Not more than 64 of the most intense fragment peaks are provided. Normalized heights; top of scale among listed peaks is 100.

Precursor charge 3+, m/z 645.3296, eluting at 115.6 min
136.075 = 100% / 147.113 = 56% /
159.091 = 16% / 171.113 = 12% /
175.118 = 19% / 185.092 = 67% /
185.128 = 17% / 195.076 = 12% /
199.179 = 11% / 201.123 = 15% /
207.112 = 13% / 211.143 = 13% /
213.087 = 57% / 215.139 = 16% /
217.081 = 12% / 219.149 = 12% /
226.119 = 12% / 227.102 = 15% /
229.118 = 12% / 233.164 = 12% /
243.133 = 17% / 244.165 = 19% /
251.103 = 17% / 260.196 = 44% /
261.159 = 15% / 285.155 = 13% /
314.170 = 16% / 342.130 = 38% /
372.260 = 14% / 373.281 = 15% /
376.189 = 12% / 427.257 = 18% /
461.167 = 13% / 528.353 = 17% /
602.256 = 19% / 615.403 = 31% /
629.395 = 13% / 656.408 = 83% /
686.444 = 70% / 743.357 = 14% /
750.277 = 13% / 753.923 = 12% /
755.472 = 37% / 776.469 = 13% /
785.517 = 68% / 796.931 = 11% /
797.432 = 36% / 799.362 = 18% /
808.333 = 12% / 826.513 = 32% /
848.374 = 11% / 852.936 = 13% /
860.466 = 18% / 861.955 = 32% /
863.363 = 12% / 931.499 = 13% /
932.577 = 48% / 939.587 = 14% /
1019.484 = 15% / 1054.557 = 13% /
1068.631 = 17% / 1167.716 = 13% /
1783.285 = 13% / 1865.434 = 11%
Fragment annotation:
y1 +K: 147.113
y2 +L: 260.196
y3 +L: 373.281
y5 +LE: 615.403
y6 +A: 686.444
y7 +V: 785.517
y8 +F: 932.577
y14²⁺: 796.931
b2 +DP: 213.087
b3 +E: 342.130
y15-NH3²⁺: 852.936
b2-H2O: 195.076
a2: 185.092
int(ALE): 314.170
int(ALEL): 427.257
Best hit: DPESSENDKFVALELLK
Assignment confidence: 99%
Monoisotopic mass: 1932.9680 Da
Matched intensity: 38%
Observed mass: 1932.967 Da

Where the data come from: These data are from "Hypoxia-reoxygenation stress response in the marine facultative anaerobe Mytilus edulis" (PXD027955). Sample source (organism): Mytilus edulis. Conditions of this sample: material: digestive gland mitochondria; extract: phosphoprotein enrichment; treatment: normoxic control. Proteins were cut into peptides with trypsin. The mass spectrometer used for acquisition was Q Exactive.